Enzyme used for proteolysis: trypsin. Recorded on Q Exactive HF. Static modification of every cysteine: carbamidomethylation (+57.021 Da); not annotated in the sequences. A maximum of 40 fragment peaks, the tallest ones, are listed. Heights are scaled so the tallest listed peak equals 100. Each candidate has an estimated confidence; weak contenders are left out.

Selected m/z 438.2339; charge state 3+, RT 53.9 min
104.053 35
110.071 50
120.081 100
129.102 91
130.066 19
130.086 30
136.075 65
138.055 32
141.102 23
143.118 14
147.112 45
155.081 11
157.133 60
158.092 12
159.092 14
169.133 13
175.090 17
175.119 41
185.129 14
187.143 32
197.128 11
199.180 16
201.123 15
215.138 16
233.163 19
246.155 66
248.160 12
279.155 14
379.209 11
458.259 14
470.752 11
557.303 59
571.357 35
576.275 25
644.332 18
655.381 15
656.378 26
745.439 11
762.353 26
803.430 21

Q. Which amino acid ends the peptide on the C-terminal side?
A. The residue is arginine (R).

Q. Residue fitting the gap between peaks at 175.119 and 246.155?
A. For a gap of 71.036, the match is alanine (A), with residue mass 71.037.

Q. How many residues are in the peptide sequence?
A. Residues: 12.

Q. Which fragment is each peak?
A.
175.119: y1
246.155: y2
557.303: y5
279.155: y5++
470.752: y8++
158.092: y1-NH3
175.090: a2
379.209: internal AGLH
104.053: Imm-M
110.071: Imm-H
120.081: Imm-F

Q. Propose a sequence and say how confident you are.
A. MAGLHFVPVDAR
Chance of being right: 99%
Lower-ranked matches: -

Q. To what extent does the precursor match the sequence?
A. The calculated m/z comes out at 438.2325, for an error of +3.1 ppm.

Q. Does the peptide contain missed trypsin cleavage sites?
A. No site was missed.

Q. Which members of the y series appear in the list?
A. y1, y2, y5 and y8.